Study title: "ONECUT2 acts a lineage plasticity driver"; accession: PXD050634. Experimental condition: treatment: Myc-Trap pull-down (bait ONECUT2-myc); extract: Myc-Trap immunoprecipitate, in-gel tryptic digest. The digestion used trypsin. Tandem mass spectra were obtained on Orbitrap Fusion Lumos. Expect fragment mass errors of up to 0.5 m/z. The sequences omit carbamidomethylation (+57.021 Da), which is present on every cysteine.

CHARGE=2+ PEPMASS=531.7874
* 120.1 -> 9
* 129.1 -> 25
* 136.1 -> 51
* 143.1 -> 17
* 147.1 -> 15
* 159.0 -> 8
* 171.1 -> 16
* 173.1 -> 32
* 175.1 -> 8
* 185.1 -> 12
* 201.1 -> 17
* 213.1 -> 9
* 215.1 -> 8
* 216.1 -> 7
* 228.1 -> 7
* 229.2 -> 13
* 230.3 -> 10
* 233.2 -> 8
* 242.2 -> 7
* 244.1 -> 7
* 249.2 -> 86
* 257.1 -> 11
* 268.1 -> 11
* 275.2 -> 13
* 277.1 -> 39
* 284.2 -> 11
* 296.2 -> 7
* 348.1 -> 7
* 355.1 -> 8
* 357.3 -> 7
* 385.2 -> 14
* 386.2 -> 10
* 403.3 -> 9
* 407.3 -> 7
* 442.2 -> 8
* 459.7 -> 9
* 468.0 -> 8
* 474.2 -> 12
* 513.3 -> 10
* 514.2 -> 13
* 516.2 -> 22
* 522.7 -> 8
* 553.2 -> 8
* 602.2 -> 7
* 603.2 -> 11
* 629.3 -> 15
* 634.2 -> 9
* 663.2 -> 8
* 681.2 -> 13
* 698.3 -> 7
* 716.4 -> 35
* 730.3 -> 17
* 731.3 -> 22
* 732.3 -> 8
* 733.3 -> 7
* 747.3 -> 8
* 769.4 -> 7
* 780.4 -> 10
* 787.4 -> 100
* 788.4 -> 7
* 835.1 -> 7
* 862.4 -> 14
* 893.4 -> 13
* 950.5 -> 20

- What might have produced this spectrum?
  1. EADSLLSVTK	very strong

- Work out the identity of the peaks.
  129.1 is y1-18; 147.1 is y1; 173.1 is a2; 201.1 is b2; 385.2 is b4-18; 403.3 is b4; 516.2 is b5; 522.7 is parent-18(2+); 629.3 is b6; 698.3 is b7-18; 716.4 is b7; 787.4 is a8; 862.4 is y8

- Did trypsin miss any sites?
  No.

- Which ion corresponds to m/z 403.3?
  The peak at m/z 403.3 is assigned to b4, which represents the first 4 residues (EADS), charge 1+.

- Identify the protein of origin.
  Melanoregulin (MREG, Q8N565), residues 120 to 129.